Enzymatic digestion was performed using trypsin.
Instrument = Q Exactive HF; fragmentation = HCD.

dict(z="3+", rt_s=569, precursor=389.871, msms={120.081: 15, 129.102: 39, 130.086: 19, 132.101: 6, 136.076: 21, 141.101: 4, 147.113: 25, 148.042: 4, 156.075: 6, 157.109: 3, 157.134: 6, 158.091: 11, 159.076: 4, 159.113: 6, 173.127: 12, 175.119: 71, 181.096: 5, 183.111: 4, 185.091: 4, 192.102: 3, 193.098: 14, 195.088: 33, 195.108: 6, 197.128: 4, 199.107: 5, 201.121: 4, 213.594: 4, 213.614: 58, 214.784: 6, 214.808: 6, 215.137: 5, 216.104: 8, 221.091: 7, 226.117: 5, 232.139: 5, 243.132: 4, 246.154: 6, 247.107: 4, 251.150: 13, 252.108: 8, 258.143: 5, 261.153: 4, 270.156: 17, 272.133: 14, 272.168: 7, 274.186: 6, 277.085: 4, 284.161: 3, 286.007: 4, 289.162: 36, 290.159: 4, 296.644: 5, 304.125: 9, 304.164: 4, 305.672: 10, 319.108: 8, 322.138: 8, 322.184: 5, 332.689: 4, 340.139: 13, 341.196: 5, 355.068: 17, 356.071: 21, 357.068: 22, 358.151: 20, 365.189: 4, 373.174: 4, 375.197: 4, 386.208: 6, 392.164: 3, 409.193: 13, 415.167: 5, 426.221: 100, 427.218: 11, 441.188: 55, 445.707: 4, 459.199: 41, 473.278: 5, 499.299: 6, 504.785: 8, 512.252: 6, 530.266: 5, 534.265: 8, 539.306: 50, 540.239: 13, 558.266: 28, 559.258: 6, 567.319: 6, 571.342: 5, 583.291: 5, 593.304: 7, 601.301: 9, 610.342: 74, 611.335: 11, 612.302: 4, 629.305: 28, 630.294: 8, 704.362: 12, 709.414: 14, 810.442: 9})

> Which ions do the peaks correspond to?
175.12,y1 +R
289.16,y2 +N
426.22,y3 +H
213.61,y3++
539.31,y4 +L
270.16,y4++
610.34,y5 +A
305.67,y5++
709.41,y6 +V
195.09,b2 +HG
358.15,b3 +Y
459.20,b4 +T
558.27,b5 +V
629.31,b6 +A
157.11,y1-H2O
158.09,y1-NH3
272.13,y2-NH3
409.19,y3-NH3
340.14,b3-H2O
441.19,b4-H2O
193.10,internal GY-CO
221.09,internal GY
251.15,internal LH
252.11,internal HN
322.14,internal GYT
136.08,imm Y

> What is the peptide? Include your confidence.
HGYTVALHNR
Probability correct: 0.99

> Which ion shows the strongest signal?
You are looking at y3 at m/z 426.221, which corresponds to the last 3 residues (HNR), charge 1+.

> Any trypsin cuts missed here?
The peptide contains none.

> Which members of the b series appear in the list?
b2, b3, b4, b5 and b6.